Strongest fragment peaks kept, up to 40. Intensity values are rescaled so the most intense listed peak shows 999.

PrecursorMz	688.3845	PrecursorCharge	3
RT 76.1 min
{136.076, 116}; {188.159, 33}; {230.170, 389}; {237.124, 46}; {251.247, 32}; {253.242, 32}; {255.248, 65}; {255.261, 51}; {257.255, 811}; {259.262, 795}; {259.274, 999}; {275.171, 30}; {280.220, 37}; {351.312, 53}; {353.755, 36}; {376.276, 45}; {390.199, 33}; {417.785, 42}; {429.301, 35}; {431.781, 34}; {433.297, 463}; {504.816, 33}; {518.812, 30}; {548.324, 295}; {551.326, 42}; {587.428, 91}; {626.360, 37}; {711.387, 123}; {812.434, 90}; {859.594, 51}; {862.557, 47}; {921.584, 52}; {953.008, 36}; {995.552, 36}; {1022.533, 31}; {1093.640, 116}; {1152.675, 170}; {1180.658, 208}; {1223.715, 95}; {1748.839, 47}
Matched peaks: 433.297 = y(2), 230.170 = intact tag, 548.324 = y(3), 711.387 = y(4), 136.076 = imm(Y), 1093.640 = b(6), 587.428 = b(1), 812.434 = y(5), 862.557 = b(3), 376.276 = y(1), 626.360 = b(8)++, 431.781 = b(3)++, 518.812 = b(5)++
Rank 1: (tmt)-K(tmt)FQSSGSATYN(deam)GK(tmt) (0.99)
PTMs: a TMT 6/10/11-plex tag on the N-terminus, a TMT 6/10/11-plex tag on K1, deamidation on N11 and a TMT 6/10/11-plex tag on K13 | Formula: C83[13C]12H150N19[15N]3O28 | Calculated monoisotopic mass: 2062.1304 Da | Precursor error: +0.6 ppm | Neutral mass: 2062.132 Da | Order not fixed by the main ion series: F2-Q3, S7-A8

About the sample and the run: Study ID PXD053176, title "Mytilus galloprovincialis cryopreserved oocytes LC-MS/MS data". Origin (species): Mytilus galloprovincialis. The sample: material: oocytes; multiplexed conditions: seawater control, DMSO 1.5 M, ethylene glycol 1.5 M, each cryoprotectant with flash freezing or monitored slow freezing; fraction: 6. Digestion: trypsin. Acquired on LTQ Orbitrap Elite.